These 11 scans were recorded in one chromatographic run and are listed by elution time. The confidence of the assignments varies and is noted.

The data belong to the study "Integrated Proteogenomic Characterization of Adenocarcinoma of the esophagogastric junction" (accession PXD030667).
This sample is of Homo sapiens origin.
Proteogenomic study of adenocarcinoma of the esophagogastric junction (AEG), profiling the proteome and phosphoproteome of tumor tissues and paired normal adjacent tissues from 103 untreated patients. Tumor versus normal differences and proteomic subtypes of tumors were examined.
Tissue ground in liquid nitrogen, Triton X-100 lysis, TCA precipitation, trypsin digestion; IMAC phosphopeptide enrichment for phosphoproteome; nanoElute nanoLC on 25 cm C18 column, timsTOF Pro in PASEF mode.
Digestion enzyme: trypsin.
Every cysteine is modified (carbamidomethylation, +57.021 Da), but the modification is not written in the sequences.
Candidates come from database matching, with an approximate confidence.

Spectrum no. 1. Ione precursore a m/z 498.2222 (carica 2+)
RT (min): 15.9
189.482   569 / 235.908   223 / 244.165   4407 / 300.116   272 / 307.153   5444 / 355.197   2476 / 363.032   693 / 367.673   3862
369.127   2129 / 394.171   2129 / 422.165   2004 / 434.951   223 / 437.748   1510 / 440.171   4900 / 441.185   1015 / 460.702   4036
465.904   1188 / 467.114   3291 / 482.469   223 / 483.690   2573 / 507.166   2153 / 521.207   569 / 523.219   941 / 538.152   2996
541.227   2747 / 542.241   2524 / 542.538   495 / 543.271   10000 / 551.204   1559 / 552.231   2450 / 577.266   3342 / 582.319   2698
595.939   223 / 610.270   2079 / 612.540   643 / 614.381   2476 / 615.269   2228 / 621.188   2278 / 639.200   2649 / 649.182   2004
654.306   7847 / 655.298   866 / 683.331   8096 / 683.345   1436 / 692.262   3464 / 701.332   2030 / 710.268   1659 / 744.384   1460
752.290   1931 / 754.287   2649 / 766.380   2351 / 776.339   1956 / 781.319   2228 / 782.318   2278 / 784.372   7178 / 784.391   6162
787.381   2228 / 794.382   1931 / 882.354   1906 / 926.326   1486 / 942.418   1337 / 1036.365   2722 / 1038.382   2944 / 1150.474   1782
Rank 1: LTAS[Phospho]PSDPK (prob. 99%)
Matched intensity: 34%
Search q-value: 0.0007
From protein: Putative Polycomb group protein ASXL2 (ASXL2, Q76L83)
Organism: Homo sapiens
Peak labels:
244.165 → y2
543.271 → y5
710.268 → y6
781.319 → y7
882.354 → y8
752.290 → b7
692.262 → y6-H2O
683.331 → y7-H3PO4
784.391 → y8-H3PO4
355.197 → b4-H3PO4
654.306 → b7-H3PO4
300.116 → int. PSD
467.114 → int. S[Phospho]PSD

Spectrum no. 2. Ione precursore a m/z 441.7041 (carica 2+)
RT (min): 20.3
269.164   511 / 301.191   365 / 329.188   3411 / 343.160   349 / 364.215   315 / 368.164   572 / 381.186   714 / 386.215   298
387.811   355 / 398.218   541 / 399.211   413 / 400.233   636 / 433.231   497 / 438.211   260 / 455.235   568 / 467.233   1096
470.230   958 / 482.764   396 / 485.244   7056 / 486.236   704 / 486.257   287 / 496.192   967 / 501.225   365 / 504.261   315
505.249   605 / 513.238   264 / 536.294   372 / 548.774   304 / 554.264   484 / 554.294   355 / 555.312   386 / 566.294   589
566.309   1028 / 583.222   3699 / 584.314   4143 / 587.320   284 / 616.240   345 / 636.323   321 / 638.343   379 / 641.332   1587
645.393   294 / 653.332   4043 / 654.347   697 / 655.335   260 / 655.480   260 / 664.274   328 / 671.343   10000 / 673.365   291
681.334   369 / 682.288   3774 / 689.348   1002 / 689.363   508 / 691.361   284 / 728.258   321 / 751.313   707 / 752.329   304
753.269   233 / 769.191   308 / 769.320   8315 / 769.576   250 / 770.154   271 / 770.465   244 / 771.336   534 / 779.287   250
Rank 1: ISVSS[Phospho]PGR (prob. 99%)
Matched intensity: 60%
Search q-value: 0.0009
From protein: Protein phosphatase 1 regulatory subunit 37 (PPP1R37, O75864)
Organism: Homo sapiens
Peak labels:
329.188 → y3
496.192 → y4
583.222 → y5
682.288 → y6
769.320 → y7
485.244 → y5-H3PO4
584.314 → y6-H3PO4
664.274 → y6-H2O
671.343 → y7-H3PO4
751.313 → y7-H2O

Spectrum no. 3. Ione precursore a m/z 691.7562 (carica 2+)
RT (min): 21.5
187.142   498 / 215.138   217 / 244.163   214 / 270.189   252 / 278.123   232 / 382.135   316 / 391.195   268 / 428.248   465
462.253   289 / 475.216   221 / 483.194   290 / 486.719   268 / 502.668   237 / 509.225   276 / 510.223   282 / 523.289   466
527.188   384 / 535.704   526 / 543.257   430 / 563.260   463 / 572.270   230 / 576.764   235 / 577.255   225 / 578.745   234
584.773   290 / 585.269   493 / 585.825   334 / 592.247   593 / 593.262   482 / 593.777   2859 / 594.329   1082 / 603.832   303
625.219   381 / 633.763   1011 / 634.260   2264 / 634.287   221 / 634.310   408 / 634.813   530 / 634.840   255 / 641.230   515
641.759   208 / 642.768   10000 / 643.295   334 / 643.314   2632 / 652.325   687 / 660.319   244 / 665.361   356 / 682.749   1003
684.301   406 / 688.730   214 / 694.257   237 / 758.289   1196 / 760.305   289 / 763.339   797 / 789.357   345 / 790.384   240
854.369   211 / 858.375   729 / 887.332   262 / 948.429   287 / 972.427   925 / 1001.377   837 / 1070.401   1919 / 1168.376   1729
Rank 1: TLS[Phospho]NES[Phospho]EESVK (prob. 85%); alternatively TLS[Phospho]NESEES[Phospho]VK (prob. 15%)
Too few site-determining ions to place the modification firmly.
Matched intensity: 46%
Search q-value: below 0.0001
From protein: Lysine-specific demethylase 2B (KDM2B, Q8NHM5)
Organism: Homo sapiens
Peak labels, assuming the first:
462.253 → y4
758.289 → y6
887.332 → y7
1001.377 → y8
1168.376 → y9
641.230 → y10^2+
215.138 → b2
382.135 → b3
625.219 → b5
660.319 → y6-H3PO4
789.357 → y7-H3PO4
1070.401 → y9-H3PO4
535.704 → y9-H3PO4^2+
592.247 → y10-H3PO4^2+
187.142 → a2
642.768 → parent-H3PO4^2+
682.749 → parent-H2O^2+

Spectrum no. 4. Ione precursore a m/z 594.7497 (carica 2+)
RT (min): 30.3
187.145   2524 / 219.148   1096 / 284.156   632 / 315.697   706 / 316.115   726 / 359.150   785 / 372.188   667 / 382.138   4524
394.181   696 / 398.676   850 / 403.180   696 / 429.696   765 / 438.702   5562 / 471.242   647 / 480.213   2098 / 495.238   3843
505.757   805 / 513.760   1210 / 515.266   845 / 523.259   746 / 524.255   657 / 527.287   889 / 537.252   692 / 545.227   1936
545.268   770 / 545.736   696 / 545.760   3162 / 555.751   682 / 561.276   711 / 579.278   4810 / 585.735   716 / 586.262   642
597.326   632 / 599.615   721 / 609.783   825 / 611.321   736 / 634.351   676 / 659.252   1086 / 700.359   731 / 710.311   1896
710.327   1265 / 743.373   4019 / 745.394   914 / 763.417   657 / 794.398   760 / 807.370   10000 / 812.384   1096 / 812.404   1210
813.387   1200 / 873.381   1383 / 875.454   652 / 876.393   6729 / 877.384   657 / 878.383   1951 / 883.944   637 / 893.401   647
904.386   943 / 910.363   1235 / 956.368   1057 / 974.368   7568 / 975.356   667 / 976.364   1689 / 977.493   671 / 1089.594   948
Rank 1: TIS[Phospho]PMVM[Oxidation]DAK (prob. 99%)
Matched intensity: 59%
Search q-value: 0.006
From protein: Vinculin (VCL, P18206)
Organism: Homo sapiens
Peak labels:
480.213 → y4
579.278 → y5
710.327 → y6
807.370 → y7
974.368 → y8
382.138 → b3
561.276 → y5-H2O
743.373 → y7-CH4SO
876.393 → y8-H3PO4
956.368 → y8-H2O
438.702 → y8-H3PO4^2+
495.238 → y9-H3PO4^2+
284.156 → b3-H3PO4
611.321 → b6-H3PO4
873.381 → b8-H3PO4
187.145 → a2
545.760 → parent-H3PO4^2+

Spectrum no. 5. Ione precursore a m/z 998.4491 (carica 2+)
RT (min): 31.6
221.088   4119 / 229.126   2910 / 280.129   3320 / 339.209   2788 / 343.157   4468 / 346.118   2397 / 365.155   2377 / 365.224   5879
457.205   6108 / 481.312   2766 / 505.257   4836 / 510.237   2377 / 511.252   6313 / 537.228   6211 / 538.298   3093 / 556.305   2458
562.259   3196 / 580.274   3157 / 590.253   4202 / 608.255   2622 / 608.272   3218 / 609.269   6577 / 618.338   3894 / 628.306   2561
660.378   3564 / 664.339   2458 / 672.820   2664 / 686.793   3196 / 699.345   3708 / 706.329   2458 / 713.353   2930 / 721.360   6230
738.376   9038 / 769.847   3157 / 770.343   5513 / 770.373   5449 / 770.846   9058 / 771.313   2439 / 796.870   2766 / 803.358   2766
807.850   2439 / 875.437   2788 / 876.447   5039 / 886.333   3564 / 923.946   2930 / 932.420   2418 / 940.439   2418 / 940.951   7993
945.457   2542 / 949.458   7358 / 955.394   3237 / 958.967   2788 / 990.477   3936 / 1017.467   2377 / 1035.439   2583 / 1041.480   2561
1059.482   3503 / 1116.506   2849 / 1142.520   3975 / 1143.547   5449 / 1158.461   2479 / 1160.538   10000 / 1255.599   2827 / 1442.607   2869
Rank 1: GGIDNPAITS[Phospho]DQELDDKK (prob. 90%)
Matched intensity: 38%
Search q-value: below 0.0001
From protein: Rho GTPase-activating protein 5 (ARHGAP5, Q13017)
Organism: Homo sapiens
Peak labels:
505.257 → y4
618.338 → y5
875.437 → y7
990.477 → y8
1442.607 → y12
770.343 → y13^2+
343.157 → b4
457.205 → b5
738.376 → b8
1059.482 → y9-H3PO4
1160.538 → y10-H3PO4
672.820 → y12-H3PO4^2+
721.360 → y13-H3PO4^2+
932.420 → y16-H2O^2+
537.228 → b6-NH3
608.272 → b7-NH3
949.458 → parent-H3PO4^2+
770.846 → y13^2+ isotope

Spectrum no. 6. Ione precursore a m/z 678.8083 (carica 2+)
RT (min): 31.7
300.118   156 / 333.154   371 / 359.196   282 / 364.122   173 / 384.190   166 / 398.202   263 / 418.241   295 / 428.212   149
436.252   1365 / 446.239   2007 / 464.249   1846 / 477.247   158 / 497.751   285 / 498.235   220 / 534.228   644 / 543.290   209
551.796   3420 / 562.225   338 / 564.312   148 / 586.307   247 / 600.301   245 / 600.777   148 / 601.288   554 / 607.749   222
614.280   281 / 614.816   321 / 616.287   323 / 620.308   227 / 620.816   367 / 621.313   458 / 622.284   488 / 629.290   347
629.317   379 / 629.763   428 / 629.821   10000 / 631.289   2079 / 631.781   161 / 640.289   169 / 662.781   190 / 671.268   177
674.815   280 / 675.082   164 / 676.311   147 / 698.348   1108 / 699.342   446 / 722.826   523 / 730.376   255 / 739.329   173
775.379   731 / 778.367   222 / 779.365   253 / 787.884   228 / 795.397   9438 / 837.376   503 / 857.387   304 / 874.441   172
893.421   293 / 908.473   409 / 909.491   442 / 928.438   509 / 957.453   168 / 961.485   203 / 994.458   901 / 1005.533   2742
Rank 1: SS[Phospho]PPLPPPAEER (prob. 95%)
Matched intensity: 61%
From protein: Protein capicua homolog (CIC, Q96RK0)
Organism: Homo sapiens
Peak labels:
601.288 → y5
698.348 → y6
795.397 → y7
398.202 → y7^2+
908.473 → y8
1005.533 → y9
551.796 → y10^2+
562.225 → b5
778.367 → y7-NH3
586.307 → y11-H3PO4^2+
464.249 → b5-H3PO4
534.228 → a5
629.821 → parent-H3PO4^2+

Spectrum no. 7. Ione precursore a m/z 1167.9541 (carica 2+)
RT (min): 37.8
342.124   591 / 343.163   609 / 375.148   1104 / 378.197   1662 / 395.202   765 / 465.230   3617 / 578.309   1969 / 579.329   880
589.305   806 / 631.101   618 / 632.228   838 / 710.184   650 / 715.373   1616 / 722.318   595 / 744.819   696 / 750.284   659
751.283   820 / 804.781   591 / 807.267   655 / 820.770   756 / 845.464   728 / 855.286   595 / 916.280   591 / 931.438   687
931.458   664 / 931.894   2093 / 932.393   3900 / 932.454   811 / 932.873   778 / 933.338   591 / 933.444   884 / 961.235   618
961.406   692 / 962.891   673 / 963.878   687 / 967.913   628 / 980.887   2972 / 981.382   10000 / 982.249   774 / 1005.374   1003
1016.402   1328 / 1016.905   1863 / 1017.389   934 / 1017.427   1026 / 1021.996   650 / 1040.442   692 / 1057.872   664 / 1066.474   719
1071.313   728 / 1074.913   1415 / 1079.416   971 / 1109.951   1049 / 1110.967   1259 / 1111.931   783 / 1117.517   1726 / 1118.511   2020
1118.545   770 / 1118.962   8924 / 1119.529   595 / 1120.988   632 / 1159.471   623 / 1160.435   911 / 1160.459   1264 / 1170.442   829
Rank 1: TSDAPYDS[Phospho]ADDWSEHISSSGK (prob. 99%)
Matched intensity: 46%
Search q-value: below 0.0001
From protein: WW domain-containing adapter protein with coiled-coil (WAC, Q9BTA9)
Organism: Homo sapiens
Peak labels:
378.197 → y4
465.230 → y5
578.309 → y6
715.373 → y7
931.438 → y9
1117.517 → y10
980.887 → y17^2+
1016.402 → y18^2+
375.148 → b4
750.284 → b7
931.894 → y17-H3PO4^2+
1005.374 → b10-H3PO4
1017.389 → b19-H3PO4^2+
1118.962 → parent-H3PO4^2+
932.393 → y17-H3PO4^2+ isotope
1016.905 → y18^2+ isotope
1118.511 → y10 isotope

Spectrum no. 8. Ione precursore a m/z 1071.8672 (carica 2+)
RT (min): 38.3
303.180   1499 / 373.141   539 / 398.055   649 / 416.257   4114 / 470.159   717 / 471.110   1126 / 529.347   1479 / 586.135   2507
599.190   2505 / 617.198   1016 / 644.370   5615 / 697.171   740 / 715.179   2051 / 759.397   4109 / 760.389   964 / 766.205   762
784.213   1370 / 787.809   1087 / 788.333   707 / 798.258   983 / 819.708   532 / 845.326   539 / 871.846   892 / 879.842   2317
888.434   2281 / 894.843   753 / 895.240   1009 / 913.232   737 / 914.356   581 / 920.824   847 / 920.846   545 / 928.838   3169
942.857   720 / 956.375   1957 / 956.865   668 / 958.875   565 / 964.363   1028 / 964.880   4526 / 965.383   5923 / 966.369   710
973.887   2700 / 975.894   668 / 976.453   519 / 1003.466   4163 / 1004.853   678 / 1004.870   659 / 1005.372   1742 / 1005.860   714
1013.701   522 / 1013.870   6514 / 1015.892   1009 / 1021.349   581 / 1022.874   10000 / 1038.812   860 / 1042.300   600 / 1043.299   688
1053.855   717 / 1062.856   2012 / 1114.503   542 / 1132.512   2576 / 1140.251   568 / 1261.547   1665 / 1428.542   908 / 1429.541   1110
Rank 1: TSS[Phospho]DDES[Phospho]EEDEDDLLQR (prob. 70%); alternatively TS[Phospho]SDDES[Phospho]EEDEDDLLQR (prob. 25%)
Too few site-determining ions to place the modification firmly.
From protein: U3 small nucleolar RNA-associated protein 18 homolog (UTP18, Q9Y5J1)
Organism: Homo sapiens
Peak labels, assuming the first:
303.180 → y2
416.257 → y3
529.347 → y4
644.370 → y5
759.397 → y6
888.434 → y7
1003.466 → y8
1132.512 → y9
1261.547 → y10
1428.542 → y11
1021.349 → y16^2+
471.110 → b4
586.135 → b5
715.179 → b6
1140.251 → b9
1114.503 → y9-H2O
845.326 → y14-H3PO4^2+
928.838 → y15-H3PO4^2+
373.141 → b4-H3PO4
617.198 → b6-H3PO4
697.171 → b6-H2O
784.213 → b7-H3PO4
913.232 → b8-H3PO4
1042.300 → b9-H3PO4
1022.874 → parent-H3PO4^2+
1062.856 → parent-H2O^2+
398.055 → int. S[Phospho]DD
1043.299 → b9-H3PO4 isotope
1429.541 → y11 isotope

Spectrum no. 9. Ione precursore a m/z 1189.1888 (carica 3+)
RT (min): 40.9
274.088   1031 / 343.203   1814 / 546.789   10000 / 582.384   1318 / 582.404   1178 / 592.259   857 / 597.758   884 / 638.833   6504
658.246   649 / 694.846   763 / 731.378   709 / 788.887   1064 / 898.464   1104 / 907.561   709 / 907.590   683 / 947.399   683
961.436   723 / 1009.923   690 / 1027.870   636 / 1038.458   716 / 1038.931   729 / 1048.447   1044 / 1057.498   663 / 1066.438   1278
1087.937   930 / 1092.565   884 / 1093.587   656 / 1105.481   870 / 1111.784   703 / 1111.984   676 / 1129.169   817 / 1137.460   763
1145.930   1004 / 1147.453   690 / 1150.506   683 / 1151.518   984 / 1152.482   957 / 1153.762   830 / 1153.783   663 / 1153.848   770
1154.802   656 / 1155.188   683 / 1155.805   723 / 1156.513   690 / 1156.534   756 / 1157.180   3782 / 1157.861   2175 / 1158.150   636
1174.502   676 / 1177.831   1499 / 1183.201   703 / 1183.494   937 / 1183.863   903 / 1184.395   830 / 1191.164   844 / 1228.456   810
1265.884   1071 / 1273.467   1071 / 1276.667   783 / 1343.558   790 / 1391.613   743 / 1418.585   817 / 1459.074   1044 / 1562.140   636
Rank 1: QVLLKPQVS[Phospho]EDDDDS[Phospho]DTDEPSPPPASGAATPAR (prob. 35%); alternatively QVLLKPQVS[Phospho]EDDDDSDT[Phospho]DEPSPPPASGAATPAR (prob. 15%); alternatively QVLLKPQVSEDDDDS[Phospho]DT[Phospho]DEPSPPPASGAATPAR (prob. 5%)
Too few site-determining ions to place the modification firmly.
Peak labels, assuming the first:
343.203 → y3
898.464 → y10
1092.565 → y12
546.789 → y12^2+
1276.667 → y14
638.833 → y14^2+
1009.923 → y20^2+
582.404 → b5
1418.585 → b25^2+
694.846 → y15-NH3^2+
1228.456 → b21-H2O^2+
1156.513 → parent-H3PO4^3+
1183.494 → parent-NH3^3+

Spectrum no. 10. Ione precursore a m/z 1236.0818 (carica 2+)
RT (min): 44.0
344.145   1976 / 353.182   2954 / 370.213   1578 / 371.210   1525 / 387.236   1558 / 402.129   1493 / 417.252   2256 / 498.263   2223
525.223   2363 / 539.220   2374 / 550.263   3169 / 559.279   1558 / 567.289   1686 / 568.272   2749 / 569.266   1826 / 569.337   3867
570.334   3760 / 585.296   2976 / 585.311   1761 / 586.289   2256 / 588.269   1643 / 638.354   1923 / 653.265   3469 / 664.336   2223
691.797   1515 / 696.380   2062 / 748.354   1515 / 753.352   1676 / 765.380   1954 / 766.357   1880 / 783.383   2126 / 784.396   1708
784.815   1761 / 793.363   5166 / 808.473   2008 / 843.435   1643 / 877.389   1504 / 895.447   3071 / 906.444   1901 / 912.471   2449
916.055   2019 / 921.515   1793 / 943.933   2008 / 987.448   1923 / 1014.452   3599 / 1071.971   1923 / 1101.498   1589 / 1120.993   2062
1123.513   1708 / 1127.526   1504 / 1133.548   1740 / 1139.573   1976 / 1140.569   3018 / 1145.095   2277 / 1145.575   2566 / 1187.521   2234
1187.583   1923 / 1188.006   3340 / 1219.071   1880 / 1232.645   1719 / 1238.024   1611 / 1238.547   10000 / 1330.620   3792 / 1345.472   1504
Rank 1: QLQQSPTPTCPTPELGS[Phospho]PLPSR (prob. 90%)
Matched intensity: 29%
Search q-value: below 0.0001
From protein: Codanin-1 (CDAN1, Q8IWY9)
Organism: Homo sapiens
Peak labels:
569.337 → y5
793.363 → y7
906.444 → y8
1330.620 → y12
943.933 → y17^2+
987.448 → y18^2+
498.263 → b4
585.296 → b5
638.354 → y6-H3PO4
808.473 → y8-H3PO4
1232.645 → y12-H3PO4
353.182 → b3-NH3
567.289 → b5-H2O
568.272 → b5-NH3
664.336 → b6-H2O
765.380 → b7-H2O
1123.513 → b10-H2O

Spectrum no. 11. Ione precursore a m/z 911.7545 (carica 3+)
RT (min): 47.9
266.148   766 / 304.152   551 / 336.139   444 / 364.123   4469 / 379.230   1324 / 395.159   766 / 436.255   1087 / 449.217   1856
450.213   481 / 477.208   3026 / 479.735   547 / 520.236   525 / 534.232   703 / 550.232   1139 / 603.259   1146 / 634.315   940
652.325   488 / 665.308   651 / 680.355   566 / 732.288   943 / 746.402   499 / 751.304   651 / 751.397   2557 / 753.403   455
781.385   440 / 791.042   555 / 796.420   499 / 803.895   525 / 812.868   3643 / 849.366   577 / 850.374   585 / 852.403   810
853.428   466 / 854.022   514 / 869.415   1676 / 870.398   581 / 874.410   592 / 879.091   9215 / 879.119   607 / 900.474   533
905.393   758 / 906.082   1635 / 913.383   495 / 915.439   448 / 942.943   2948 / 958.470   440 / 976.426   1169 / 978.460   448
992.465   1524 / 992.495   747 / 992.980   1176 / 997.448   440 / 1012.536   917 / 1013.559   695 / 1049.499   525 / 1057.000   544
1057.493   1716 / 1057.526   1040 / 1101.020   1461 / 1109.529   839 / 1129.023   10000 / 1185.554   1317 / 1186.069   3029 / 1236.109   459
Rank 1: S[Phospho]PVIGSEVFLPNSNHVASGAGEAEER (prob. 90%)
Matched intensity: 71%
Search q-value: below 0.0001
From protein: Protein PML (PML, P29590)
Organism: Homo sapiens
Peak labels:
905.393 → y9
976.426 → y10
812.868 → y16^2+
869.415 → y17^2+
942.943 → y18^2+
992.465 → y19^2+
1057.000 → y20^2+
1129.023 → y22^2+
1185.554 → y23^2+
364.123 → b3
477.208 → b4
534.232 → b5
849.366 → b8
1109.529 → b10
958.470 → b18^2+
1057.493 → y11-H2O
266.148 → b3-H3PO4
379.230 → b4-H3PO4
436.255 → b5-H3PO4
603.259 → b6-H2O
652.325 → b7-H3PO4
732.288 → b7-H2O
751.397 → b8-H3PO4
870.398 → b16-H2O^2+
978.460 → b19-NH3^2+
449.217 → a4
879.091 → parent-H3PO4^3+
906.082 → parent-NH3^3+
550.232 → int. PNSNH
850.374 → b8 isotope